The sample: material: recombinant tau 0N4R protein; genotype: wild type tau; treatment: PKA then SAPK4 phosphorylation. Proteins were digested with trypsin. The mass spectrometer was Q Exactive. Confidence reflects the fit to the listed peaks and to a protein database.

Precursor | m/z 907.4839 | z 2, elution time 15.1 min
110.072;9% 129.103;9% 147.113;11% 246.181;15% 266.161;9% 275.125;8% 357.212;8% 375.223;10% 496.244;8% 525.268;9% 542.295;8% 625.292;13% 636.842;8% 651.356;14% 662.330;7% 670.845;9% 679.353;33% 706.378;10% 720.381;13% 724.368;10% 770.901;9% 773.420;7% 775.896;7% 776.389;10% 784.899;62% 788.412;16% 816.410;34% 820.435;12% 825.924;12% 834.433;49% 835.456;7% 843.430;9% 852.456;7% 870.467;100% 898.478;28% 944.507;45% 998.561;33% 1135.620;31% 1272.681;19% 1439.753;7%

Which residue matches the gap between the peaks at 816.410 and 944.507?
A residue mass of 128.095, that of lysine (K), matches the observed gap of 128.097.

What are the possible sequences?
GSLGNIHHKPGGGQVEVK
Reliability: very high, 99%
Not ruled out: none in contention

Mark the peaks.
y9: 870.467
b16^2: 784.899
b17^2: 834.433
b9: 944.507
b8: 816.410
y10: 998.561
b7: 679.353
y11: 1135.620
precursor-H2O^2: 898.478
y12: 1272.681
a8: 788.412
y2: 246.181
a7: 651.356
b15^2: 720.381
b17-NH3^2: 825.924
y1: 147.113
b16-NH3^2: 776.389
y3: 375.223
y1-H2O: 129.103
imm H: 110.072
b14^2: 670.845
b6-NH3: 525.268
int HK: 266.161
y3-H2O: 357.212
int HH: 275.125
y12^2: 636.842
b6: 542.295
b7-NH3: 662.330
y8: 773.420
y16^2: 835.456
y9-H2O: 852.456
b16-H2O^2: 775.896
b15: 1439.753

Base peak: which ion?
That peak, m/z 870.467, is y9: the last 9 residues (PGGGQVEVK), charge 1+.

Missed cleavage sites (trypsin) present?
None.